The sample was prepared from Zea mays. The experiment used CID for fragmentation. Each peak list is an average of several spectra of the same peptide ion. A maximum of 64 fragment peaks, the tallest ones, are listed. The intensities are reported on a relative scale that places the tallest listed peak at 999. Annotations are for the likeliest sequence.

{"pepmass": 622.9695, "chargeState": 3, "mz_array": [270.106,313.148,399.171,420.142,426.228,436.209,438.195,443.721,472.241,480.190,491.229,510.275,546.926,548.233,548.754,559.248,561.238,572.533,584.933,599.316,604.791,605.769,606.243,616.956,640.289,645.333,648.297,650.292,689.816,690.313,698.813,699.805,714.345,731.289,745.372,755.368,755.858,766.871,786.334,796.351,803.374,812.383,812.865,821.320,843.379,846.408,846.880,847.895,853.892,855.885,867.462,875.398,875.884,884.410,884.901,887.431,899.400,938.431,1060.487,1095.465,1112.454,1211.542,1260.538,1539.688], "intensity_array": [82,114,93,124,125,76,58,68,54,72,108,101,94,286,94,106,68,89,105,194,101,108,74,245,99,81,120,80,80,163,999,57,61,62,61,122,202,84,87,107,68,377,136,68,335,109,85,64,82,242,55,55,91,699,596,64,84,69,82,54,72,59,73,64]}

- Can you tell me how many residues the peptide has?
  17 residues in total.

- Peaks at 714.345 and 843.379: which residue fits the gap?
  The residue mass of glutamate (E) is 129.043, which matches the gap of 129.034.

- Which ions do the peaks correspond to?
  548.233 (y9(2+)), 599.316 (y5), 604.791 (y10(2+)), 616.956 (parent-18(3+)), 648.297 (y11(2+)), 689.816 (y12-18(2+)), 690.313 (y12-17(2+)), 698.813 (y12(2+)), 714.345 (y6), 755.368 (y13(2+)), 755.858 (y13(2+)+i), 803.374 (y14-18(2+)), 812.383 (y14(2+)), 843.379 (y7), 846.880 (b16(2+)), 855.885 (y15(2+)), 875.398 (y16-18(2+)), 875.884 (y16-17(2+)), 884.410 (y16(2+)), 884.901 (y16(2+)+i), 887.431 (b9), 1095.465 (y9)

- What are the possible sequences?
  VGSNLTSLDHEDTSVHR (99%)

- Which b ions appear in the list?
  b9 and b16.

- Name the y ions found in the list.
  y5, y6, y7, y9, y10, y11, y12, y13, y14, y15 and y16.